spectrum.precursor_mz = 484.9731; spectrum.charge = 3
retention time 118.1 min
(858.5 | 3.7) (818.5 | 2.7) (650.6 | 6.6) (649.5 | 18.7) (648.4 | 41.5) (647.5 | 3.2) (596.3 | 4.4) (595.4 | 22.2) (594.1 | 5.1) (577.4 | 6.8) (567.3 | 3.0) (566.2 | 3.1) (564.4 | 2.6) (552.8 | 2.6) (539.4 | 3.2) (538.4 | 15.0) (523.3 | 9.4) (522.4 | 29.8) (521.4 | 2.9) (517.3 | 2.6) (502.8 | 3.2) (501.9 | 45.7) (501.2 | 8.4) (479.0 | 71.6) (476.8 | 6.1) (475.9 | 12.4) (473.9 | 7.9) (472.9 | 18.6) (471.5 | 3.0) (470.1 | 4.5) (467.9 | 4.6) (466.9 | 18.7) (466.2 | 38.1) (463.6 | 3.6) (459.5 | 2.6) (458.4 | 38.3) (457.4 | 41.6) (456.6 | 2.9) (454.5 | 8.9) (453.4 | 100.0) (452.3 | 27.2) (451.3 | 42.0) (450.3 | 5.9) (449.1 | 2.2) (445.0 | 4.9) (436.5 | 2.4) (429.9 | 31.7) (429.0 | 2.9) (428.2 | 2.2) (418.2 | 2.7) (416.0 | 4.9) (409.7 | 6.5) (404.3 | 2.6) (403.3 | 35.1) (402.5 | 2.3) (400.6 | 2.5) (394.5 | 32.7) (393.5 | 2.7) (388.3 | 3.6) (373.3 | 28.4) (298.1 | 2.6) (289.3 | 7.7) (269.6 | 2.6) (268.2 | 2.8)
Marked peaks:
373.3: b4++
403.3: y5++
429.9: b5++
451.3: y1
479.0: precursor-H2O+++
501.9: b7++
517.3: b2
538.4: y2
539.4: y2 M+1
595.4: y3
596.3: y3 M+1
648.4: b3
649.5: b3 M+1
858.5: b5
Candidate peptides:
* [+304.2071]-VIMPLGSK[+304.2071]: near certain, 98%
Mods: a TMTpro tag on the N-terminus and a TMTpro tag on K8
Elemental formula: C54[13C]14H119N11[15N]4O16S
Calculated mass: 1451.9031 Da
Error: -3.9 ppm
Explained intensity: 41%
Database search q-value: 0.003
Neutral mass: 1451.897 Da
Stretches of unproven order: V1-I2

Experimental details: Taxon: Homo sapiens. Experimental condition: strain: HEK293A; material: cells; extract: streptavidin pulldown of biotinylated proteins; multiplexed conditions: Galphaq(Q209L)-TurboID, Galphaq(wild type)-TurboID, TurboID-CaaX control. The digest was prepared with trypsin. Precursors were fragmented using CID; instrument: Orbitrap Fusion. Expect fragment mass errors of up to 0.5 m/z.